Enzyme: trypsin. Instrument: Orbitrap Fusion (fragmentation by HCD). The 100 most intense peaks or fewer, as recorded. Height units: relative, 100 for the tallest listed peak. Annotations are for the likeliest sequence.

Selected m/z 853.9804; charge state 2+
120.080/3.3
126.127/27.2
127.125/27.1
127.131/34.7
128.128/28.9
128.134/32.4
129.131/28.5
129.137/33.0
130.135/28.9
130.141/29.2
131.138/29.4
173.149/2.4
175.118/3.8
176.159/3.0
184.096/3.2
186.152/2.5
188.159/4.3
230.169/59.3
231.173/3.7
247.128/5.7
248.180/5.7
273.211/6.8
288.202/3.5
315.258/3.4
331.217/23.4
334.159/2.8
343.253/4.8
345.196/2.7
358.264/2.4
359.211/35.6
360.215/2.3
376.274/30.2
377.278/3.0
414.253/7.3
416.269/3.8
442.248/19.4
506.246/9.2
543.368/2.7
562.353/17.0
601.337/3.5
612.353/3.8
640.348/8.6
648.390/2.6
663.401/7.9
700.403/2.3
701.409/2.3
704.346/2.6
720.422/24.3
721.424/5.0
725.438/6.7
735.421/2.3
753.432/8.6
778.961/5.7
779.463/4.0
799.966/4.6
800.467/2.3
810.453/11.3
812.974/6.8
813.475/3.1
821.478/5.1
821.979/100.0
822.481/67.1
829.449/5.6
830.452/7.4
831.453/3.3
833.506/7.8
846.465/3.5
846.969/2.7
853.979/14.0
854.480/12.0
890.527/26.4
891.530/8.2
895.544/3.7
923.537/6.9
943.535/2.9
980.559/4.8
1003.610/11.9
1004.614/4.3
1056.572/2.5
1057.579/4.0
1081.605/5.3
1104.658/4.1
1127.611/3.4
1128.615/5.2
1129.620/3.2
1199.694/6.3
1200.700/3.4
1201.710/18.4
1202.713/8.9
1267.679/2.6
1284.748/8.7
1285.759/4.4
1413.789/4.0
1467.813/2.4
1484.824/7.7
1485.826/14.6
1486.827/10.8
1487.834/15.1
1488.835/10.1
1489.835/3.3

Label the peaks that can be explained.
reporter ion = 126.13; reporter ion = 127.13; reporter ion = 127.13; reporter ion = 128.13; reporter ion = 128.13; reporter ion = 129.13; reporter ion = 129.14; reporter ion = 130.14; reporter ion = 130.14; reporter ion = 131.14; tag ion = 230.17; tag ion isotope = 231.17; a1 = 331.22; y1-H2O = 358.26; b1 = 359.21; b1 isotope = 360.22; y1 = 376.27; y1 isotope = 377.28; b2-CH4SO = 442.25; b2 = 506.25; y2 = 562.35; b4-CH4SO = 640.35; y3 = 663.40; b4 = 704.35; y4 = 720.42; y4 isotope = 721.42; b5-CH4SO = 753.43; b6-CH4SO = 810.45; parent-CH4SO++ = 821.98; parent-CH4SO++ isotope = 822.48; y5 = 833.51; parent++ = 853.98; parent++ isotope = 854.48; y6 = 890.53; y6 isotope = 891.53; b7-CH4SO = 923.54; b8-CH4SO = 980.56; y7 = 1003.61; y7 isotope = 1004.61; b9-CH4SO = 1081.61; y8 = 1104.66; y9 = 1201.71; y9 isotope = 1202.71; b10-CH4SO = 1267.68; y10-CH4SO = 1284.75; y10-CH4SO isotope = 1285.76

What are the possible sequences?
[+229.1629]-EM[+15.9949]PTLGLGTWK[+229.1629]
Match probability: 0.99

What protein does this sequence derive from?
LD24696p (Ar4, Q7JVH6), residues 15 to 25.

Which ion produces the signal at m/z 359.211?
Ion: b1. m/z: 359.211. Corresponds to the first residue (E), charge 1+.

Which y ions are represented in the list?
y1, y2, y3, y4, y5, y6, y7, y8 and y9.

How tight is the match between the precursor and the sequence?
The mass error is -1.0 ppm, as the calculated m/z is 853.9812.